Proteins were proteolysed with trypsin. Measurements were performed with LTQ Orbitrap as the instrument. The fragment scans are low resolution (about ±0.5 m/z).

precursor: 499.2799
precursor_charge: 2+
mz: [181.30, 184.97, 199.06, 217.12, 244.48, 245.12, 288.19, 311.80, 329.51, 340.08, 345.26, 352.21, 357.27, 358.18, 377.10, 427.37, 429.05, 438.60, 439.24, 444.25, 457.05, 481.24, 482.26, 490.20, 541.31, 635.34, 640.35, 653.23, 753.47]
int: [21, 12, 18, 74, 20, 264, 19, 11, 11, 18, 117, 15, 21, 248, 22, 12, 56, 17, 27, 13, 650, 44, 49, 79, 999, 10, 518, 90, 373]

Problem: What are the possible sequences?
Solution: DEIVPVPTK, high, 99%

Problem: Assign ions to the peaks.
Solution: {"y5": 541.31, "b4": 457.05, "y6": 640.35, "y7": 753.47, "b2": 245.12, "b3": 358.18, "y3": 345.26, "b6": 653.23, "prec-H2O(2+)": 490.20, "a2": 217.12, "b4-H2O": 439.24, "y7(2+)": 377.10, "b6-H2O": 635.34}

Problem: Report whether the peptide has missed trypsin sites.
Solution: None were missed.

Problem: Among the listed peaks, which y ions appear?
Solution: y3, y5, y6 and y7.

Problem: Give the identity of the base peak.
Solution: m/z 541.31 is y5: the last 5 residues (PVPTK), charge 1+.

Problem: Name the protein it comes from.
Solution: acetyl-CoA C-acyltransferase (Os02g0817700, Q84P96), residues 233 to 241 (shared; other genes: 1).